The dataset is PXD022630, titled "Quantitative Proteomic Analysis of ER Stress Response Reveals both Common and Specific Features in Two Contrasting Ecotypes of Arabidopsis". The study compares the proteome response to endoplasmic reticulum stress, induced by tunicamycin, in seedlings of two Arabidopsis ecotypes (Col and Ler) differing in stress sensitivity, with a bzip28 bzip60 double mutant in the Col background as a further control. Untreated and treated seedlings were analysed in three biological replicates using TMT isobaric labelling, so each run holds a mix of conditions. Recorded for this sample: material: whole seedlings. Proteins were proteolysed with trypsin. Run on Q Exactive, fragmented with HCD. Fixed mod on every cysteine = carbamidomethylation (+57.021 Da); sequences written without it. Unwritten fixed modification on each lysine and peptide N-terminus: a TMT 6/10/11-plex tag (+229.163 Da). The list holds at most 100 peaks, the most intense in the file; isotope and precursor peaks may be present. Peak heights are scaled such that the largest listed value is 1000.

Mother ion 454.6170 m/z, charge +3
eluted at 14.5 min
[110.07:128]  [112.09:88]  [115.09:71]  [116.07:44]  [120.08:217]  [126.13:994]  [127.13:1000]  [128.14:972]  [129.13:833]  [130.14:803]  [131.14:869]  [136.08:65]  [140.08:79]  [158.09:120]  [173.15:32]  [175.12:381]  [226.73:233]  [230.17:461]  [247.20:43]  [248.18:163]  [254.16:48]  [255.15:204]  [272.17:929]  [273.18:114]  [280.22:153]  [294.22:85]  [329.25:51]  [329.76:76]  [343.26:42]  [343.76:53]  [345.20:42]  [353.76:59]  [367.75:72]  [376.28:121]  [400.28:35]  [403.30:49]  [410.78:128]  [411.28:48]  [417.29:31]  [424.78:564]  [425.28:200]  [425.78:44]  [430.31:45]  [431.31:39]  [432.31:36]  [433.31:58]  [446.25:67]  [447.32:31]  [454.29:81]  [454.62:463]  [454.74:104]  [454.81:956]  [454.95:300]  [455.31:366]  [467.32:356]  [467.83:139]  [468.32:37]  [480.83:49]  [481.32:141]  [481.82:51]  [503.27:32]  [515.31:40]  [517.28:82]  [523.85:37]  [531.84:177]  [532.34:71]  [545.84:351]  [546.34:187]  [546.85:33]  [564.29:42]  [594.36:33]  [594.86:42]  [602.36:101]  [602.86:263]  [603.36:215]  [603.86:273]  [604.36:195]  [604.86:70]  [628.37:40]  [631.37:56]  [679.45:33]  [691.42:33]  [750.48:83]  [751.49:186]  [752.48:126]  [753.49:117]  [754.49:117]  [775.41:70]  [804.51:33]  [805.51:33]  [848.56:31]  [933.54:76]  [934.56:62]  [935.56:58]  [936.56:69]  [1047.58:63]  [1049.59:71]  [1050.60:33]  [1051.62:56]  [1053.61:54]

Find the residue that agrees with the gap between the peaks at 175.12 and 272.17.
Delta = 97.05; match: proline (P) (residue mass 97.05).

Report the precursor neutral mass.
1360.829 Da, the result of (m/z minus 1.00728) times 3.

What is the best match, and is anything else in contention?
KFNIEPR
Conf.: high, 90%

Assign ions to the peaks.
127.13,tag reporter
126.13,tag reporter
128.14,tag reporter
272.17,y2
131.14,tag reporter
129.13,tag reporter
130.14,tag reporter
424.78,b3(2+)
454.62,prec(3+)
230.17,intact tag
175.12,y1
545.84,b5(2+)
454.95,prec(3+) isotope
120.08,imm F
255.15,y2-NH3
425.28,b3(2+) isotope
546.34,b5(2+) isotope
481.32,b4(2+)
158.09,y1-NH3
273.18,y2 isotope
112.09,imm R-NH3
294.22,b1(2+)
367.75,b2(2+)
775.41,y6
481.82,b4(2+) isotope
254.16,y2-H2O
425.78,b3(2+) 2nd isotope
594.86,b6(2+) isotope
546.85,b5(2+) 2nd isotope
594.36,b6(2+)
848.56,b3

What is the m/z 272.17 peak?
The peak at m/z 272.17 is the ion y2, which here means the last 2 residues (PR), charge 1+.

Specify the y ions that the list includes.
y1, y2 and y6.